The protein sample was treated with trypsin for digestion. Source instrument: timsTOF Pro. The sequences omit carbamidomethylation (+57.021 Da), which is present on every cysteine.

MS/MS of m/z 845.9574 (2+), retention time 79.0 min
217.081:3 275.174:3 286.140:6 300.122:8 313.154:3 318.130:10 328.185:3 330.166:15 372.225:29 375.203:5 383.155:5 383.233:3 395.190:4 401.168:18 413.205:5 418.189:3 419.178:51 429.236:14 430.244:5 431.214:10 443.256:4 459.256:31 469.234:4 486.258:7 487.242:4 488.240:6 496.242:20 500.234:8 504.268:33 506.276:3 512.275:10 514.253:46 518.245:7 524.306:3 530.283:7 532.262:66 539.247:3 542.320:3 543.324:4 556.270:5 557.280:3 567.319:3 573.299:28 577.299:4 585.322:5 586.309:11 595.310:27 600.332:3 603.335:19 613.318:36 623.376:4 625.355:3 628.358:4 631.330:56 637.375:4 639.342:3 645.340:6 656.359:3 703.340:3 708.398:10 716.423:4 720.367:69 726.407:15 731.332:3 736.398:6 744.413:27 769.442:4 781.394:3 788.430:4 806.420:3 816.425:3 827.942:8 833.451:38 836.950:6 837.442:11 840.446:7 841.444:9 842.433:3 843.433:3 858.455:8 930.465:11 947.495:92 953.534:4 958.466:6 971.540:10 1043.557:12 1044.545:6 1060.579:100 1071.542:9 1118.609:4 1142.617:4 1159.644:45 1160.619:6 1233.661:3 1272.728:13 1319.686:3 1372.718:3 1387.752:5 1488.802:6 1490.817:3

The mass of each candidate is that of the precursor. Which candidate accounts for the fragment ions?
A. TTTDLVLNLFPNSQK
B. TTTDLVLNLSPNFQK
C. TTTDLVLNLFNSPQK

Chosen: C (TTTDLVLNLFNSPQK).

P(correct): 0.99
Interpreted peaks:
217.081,internal TD
275.174,y2
286.140,b3-H2O
300.122,internal TTD-H2O
318.130,internal TTD
328.185,internal DLV
330.166,internal TDL
372.225,y3
375.203,internal NLF
401.168,b4-H2O
419.178,b4
429.236,internal TDLV
431.214,internal TTDL
459.256,y4
504.268,a5
514.253,b5-H2O
532.262,b5
556.270,y5-NH3
573.299,y5
603.335,a6
613.318,b6-H2O
628.358,y11-NH3++
631.330,b6
703.340,y6-NH3
716.423,a7
720.367,y6
726.407,b7-H2O
736.398,y13-NH3++
744.413,b7
816.425,y7-NH3
833.451,y7
836.950,p-H2O++
837.442,p-NH3++
840.446,b8-H2O
858.455,b8
930.465,y8-NH3
947.495,y8
953.534,b9-H2O
971.540,b9
1043.557,y9-NH3
1060.579,y9
1118.609,b10
1142.617,y10-NH3
1159.644,y10
1272.728,y11
1319.686,b12
1387.752,y12
1488.802,y13